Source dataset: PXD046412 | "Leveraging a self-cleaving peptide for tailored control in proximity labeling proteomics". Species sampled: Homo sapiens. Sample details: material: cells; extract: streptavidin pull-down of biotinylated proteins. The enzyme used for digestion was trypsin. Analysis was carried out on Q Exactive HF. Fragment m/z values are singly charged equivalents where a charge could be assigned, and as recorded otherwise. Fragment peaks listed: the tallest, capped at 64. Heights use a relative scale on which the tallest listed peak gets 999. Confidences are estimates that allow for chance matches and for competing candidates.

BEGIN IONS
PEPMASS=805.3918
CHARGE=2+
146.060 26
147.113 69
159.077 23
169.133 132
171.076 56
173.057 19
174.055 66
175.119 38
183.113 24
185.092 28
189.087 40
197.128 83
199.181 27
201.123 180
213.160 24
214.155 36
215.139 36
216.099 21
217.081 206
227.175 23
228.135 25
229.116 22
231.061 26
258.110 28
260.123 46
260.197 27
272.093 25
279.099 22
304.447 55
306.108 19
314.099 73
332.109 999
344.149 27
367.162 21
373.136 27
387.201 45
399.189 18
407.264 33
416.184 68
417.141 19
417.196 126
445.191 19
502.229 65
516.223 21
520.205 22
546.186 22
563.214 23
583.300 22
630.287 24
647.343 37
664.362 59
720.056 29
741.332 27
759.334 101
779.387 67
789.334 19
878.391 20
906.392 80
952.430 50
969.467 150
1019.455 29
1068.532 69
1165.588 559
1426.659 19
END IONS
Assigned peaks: 147.113 y1 +K; 260.197 y2 +L; 407.264 y3 +F; 664.362 y5 +QE; 779.387 y6 +D; 969.467 y7 +W[Trp->Kynurenin]; 1068.532 y8 +V; 1165.588 y9 +P; 583.300 y9²⁺; 217.081 b2 +TD; 332.109 b3 +D; 445.191 b4 +I; 647.343 y5-NH3; 952.430 y7-NH3; 314.099 b3-H2O; 189.087 a2; 417.196 a4; 169.133 PV-CO internal; 197.128 PV internal; 201.123 DI-CO internal; 229.116 DI internal; 231.061 DD internal; 258.110 QE internal; 306.108 W[Trp->Kynurenin]D internal; 373.136 DQE internal; 387.201 PVW[Trp->Kynurenin] internal; 502.229 PVW[Trp->Kynurenin]D internal; 520.205 DQEF internal; 630.287 PVW[Trp->Kynurenin]DQ internal; 759.334 PVW[Trp->Kynurenin]DQE internal
Possible sequences:
  TDDIPVW[Trp->Kynurenin]DQEFLK	90%
Modified residues: oxidation to kynurenine on W7; Chemical formula: C73H108N16O25; Backbone bonds with an ion: 10 of 12; Protein match: S-phase kinase-associated protein 1 (SKP1, P63208); Residues the ladder does not order: T1-D2, Q9-E10